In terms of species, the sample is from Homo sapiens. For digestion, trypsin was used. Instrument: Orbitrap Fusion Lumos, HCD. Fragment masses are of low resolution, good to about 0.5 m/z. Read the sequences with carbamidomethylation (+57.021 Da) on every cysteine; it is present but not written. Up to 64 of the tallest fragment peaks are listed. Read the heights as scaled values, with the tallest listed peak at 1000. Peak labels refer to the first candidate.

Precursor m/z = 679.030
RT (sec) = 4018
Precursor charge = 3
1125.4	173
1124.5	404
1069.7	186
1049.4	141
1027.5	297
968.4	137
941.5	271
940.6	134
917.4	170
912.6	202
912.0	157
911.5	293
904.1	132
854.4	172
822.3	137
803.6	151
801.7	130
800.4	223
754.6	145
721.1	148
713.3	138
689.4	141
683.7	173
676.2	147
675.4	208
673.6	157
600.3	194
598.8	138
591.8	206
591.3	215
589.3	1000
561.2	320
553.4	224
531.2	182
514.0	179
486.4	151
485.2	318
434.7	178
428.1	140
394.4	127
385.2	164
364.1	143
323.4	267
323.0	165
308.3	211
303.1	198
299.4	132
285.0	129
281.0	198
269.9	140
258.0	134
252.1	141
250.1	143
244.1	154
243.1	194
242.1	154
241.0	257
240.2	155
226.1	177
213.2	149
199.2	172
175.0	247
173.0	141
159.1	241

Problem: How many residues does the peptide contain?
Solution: 17 residues long.

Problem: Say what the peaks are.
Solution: 175.0 y1, 485.2 y3, 243.1 y3²⁺, 600.3 y4, 713.3 y5, 940.6 y7, 1027.5 y8, 1124.5 y9, 675.4 y11²⁺, 589.3 b5, 911.5 b8, 1125.4 y9 isotope

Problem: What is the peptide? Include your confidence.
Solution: DRVFAPPKPSNILDYFR
Reliability: very strong

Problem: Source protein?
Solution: ATPase family AAA domain-containing protein 5 (ATAD5, Q96QE3), residues 51 to 67.

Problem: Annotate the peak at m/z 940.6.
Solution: The peak at m/z 940.6 is assigned to y7, which represents the last 7 residues (NILDYFR), charge 1+.